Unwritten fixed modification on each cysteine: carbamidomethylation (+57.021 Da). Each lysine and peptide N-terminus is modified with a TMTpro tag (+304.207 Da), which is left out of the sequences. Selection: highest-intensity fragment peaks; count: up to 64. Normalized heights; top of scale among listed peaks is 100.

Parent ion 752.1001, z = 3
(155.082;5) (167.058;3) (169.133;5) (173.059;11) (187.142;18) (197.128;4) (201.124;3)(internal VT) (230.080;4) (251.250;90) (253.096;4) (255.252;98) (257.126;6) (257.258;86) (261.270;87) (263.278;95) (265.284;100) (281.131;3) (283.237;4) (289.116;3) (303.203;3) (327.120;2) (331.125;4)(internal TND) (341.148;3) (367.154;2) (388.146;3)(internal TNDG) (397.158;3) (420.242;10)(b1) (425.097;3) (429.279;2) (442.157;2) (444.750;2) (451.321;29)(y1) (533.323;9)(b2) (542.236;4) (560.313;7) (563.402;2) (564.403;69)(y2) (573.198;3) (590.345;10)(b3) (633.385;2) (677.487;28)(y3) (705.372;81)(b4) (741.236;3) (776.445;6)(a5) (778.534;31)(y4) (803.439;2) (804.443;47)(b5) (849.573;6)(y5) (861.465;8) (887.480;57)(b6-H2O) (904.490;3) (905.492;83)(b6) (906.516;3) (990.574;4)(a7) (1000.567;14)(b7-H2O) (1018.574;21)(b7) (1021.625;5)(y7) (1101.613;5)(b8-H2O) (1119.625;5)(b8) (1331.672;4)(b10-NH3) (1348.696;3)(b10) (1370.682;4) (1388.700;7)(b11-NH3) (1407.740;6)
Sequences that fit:
1. DIGDVTITNDGATILK [99%]
PTMs: only the fixed ones; Molecular formula: C86[13C]14H170N20[15N]4O33; Calculated monoisotopic mass: 2253.2713 Da; Error: +3.2 ppm; Matched intensity: 44%; Cleavages seen: 15 of 15; Protein: T-complex protein 1 subunit alpha (TCP1, P18279); Residues: 48-63; Order not shown by the fragments: none

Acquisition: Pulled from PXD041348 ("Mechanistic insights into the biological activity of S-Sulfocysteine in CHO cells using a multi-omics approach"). Species: Cricetulus griseus. The sample: run type: fraction series; strain: CHO-K1 GS; material: cells; extract: tryptic peptides, high pH reversed-phase fraction; fraction: fraction 2. Proteins were digested with trypsin. Acquisition instrument: timsTOF Pro.